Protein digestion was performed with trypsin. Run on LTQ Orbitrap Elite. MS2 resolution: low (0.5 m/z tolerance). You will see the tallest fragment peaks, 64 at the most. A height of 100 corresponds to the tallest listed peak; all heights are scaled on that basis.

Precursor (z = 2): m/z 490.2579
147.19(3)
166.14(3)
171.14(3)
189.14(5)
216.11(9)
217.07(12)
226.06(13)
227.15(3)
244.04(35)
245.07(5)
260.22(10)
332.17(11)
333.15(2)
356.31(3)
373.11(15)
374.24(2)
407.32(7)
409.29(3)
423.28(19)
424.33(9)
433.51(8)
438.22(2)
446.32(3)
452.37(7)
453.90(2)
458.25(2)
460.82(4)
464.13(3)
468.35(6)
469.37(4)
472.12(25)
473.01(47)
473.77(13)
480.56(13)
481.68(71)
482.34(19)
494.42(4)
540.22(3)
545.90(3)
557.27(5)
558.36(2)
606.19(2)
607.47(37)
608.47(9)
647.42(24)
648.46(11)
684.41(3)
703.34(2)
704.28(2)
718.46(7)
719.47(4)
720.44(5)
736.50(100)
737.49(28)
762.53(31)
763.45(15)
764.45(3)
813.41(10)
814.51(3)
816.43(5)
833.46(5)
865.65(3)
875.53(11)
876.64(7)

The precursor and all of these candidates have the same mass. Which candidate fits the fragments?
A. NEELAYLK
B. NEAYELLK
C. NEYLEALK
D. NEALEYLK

A

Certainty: 0.99
Marked peaks: 736.50 = y6; 481.68 = precursor-H2O++; 607.47 = y5; 244.04 = b2; 737.49 = y6 M+1; 423.28 = y3; 373.11 = b3; 226.06 = b2-H2O; 260.22 = y2; 216.11 = a2; 608.47 = y5 M+1; 433.51 = y7++; 718.46 = y6-H2O; 468.35 = b4-H2O; 833.46 = b7; 557.27 = b5; 816.43 = b7-NH3; 720.44 = b6; 494.42 = y4; 147.19 = y1; 540.22 = b5-NH3; 374.24 = b3 M+1; 458.25 = a4; 703.34 = b6-NH3; 558.36 = b5 M+1